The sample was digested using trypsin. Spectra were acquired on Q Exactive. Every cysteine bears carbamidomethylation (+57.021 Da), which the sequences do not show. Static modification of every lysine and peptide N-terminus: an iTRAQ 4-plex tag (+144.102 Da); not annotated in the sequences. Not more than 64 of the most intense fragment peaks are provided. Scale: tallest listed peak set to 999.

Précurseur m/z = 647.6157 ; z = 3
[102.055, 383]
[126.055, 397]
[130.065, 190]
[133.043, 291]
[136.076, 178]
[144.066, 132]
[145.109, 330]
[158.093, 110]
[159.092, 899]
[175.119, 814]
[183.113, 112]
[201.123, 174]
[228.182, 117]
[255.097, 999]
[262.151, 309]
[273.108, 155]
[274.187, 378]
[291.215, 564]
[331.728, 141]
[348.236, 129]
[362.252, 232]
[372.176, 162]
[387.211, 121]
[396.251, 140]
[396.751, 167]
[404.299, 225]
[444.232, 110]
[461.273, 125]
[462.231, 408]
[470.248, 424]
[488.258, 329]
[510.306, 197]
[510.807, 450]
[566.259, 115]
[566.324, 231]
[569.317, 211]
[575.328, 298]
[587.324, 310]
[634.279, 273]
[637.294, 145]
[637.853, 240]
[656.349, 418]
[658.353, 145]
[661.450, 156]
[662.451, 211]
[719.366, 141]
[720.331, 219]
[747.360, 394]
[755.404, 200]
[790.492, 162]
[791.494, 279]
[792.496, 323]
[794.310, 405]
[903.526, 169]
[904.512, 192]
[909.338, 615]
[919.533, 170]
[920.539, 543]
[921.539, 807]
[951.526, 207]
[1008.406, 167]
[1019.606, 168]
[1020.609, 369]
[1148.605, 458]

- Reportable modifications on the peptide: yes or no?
  No, there is none to report.

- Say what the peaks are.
  159.092 Imm-W; 175.119 y1; 909.338 y8; 470.248 b4-18; 462.231 y4; 794.310 y7; 747.360 b6; 102.055 Imm-E; 145.109 intact tag; 488.258 b4; 587.324 b5; 262.151 y2; 133.043 Imm-C(cam); 634.279 y6; 569.317 b5-18; 1008.406 y9; 719.366 a6; 387.211 b3; 158.093 y1-17

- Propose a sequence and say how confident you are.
  GQGTVCWVDCGDAESR, 0.99

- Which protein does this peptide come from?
  Protein disulfide-isomerase A5 (Pdia5, Q921X9), residues 74 to 89.

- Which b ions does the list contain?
  b3, b4, b5 and b6.

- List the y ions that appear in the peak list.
  y1, y2, y4, y6, y7, y8 and y9.

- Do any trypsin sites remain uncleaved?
  Zero.